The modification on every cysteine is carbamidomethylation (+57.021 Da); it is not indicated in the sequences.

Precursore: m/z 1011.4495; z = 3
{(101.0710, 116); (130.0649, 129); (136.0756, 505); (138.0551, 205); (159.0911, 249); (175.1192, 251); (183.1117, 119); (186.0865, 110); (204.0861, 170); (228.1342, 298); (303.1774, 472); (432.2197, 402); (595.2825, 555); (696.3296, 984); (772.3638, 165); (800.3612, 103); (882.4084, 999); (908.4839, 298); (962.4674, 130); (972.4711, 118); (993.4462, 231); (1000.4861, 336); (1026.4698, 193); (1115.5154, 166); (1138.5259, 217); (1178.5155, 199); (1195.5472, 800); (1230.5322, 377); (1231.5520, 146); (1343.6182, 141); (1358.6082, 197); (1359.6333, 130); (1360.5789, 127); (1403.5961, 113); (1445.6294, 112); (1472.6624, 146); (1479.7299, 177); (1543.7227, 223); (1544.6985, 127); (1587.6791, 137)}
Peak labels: 175.1192: y1, 303.1774: y2, 432.2197: y3, 595.2825: y4, 696.3296: y5, 882.4084: y6, 1138.5259: y8, 1195.5472: y9, 1358.6082: y10, 1445.6294: y11, 228.1342: b2, 800.3612: b6, 1000.4861: b8, 1115.5154: b9, 1230.5322: b10, 1343.6182: b11, 1472.6624: b12, 1587.6791: b13, 993.4462: y7-NH3, 1178.5155: y9-NH3, 186.0865: internal GQ, 101.0710: imm(Q), 136.0756: imm(Y), 159.0911: imm(W)
Match: LNWDDRTVN(deam)DLEDSYGQQWTYEQR (0.98)
Modified residues: deamidation on N9 | Formula: C131H186N36O48 | Monoisotopic mass: 3031.3220 Da | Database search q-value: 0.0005 | Source protein: Sodium/potassium-transporting ATPase subunit alpha-3 (Atp1a3, Q6PIC6) | Location: 878-901 | Organism: Mus musculus

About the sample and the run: Organism: Mus musculus. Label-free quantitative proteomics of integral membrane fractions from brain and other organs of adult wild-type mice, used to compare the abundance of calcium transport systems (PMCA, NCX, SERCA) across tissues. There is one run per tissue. Proteins were digested with trypsin.